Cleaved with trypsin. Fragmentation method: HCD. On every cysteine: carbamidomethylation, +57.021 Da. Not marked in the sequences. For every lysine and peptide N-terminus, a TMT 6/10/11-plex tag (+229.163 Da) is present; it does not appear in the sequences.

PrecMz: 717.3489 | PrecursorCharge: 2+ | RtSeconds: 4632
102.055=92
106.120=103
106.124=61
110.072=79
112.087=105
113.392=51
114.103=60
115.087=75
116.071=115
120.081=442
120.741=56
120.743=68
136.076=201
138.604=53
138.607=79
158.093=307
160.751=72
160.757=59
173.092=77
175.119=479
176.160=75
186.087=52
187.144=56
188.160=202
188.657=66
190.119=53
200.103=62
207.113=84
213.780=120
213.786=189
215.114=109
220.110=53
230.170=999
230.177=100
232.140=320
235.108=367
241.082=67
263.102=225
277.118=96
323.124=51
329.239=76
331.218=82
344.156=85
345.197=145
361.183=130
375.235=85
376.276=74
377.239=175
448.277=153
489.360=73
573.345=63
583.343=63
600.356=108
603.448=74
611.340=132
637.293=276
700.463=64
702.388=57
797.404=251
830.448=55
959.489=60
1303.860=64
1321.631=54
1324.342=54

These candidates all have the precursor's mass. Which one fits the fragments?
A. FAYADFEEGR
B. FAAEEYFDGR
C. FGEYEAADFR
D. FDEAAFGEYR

FAYADFEEGR, labeled A. Per candidate, the matched b and y ions number 8 for A, 4 for B, 2 for C and 2 for D.

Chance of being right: 99%
Assignments:
175.119,y1
232.140,y2
361.183,y3
637.293,y5
377.239,b1
448.277,b2
611.340,b3
797.404,b5
158.093,y1-NH3
215.114,y2-NH3
344.156,y3-NH3
583.343,a3
102.055,imm E
112.087,imm R-NH3
120.081,imm F
136.076,imm Y
230.170,cleaved tag